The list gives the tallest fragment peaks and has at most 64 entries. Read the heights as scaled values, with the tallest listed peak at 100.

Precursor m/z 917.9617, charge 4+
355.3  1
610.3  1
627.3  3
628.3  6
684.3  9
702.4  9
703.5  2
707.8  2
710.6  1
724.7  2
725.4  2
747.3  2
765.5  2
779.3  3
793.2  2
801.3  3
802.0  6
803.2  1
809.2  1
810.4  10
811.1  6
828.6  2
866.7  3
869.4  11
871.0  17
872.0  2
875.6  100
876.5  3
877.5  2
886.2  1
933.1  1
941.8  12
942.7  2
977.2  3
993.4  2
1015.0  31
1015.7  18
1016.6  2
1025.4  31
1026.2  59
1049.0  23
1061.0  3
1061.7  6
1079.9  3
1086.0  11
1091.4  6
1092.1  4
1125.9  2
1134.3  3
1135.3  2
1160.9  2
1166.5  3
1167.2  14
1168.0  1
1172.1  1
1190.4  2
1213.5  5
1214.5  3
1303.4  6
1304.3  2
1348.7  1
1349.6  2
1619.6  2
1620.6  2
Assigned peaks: 627.3 b6; 628.3 y18 3+; 684.3 y6-H2O or y20 3+; 702.4 y6; 703.5 y6 iso1; 810.4 b15 2+; 869.4 y25 3+; 941.8 y18 2+; 977.2 y19 2+; 1015.0 y29 3+; 1025.4 y20 2+; 1049.0 y30 3+ or b20-NH3 2+; 1061.0 y21 2+; 1086.0 b21 2+; 1091.4 y31 3+; 1125.9 y22 2+; 1134.3 y32 3+; 1213.5 y11; 1214.5 y11 iso1; 1303.4 y25 2+
Peptide matches:
1) GNPEQTPVLKPEEEAPAPEVGASKPEGIDSRPETL: 0.99
Mass error: -1.1 ppm
Protein match: Vitronectin (VTN, P04004)
Protein positions: 108-142
Specificity: one end was not made by the enzyme
Residues whose order the peaks leave open: G1-P3, Q5-T6, P7-K10, P11-E13, P18-G21, A22-K24, P25-D29, S30-L35

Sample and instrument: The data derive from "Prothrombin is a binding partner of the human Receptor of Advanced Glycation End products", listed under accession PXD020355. Sample source (organism): Homo sapiens. Sample conditions: material: plasma; extract: pull-down eluate, SDS-PAGE gel band, trypsin and chymotrypsin in-gel digest; fraction: gel spot 28. Cleavage enzyme: chymotrypsin. Instrument: LTQ Orbitrap; fragmentation: CID. Low-resolution MS/MS; allow 0.5 m/z on fragment masses.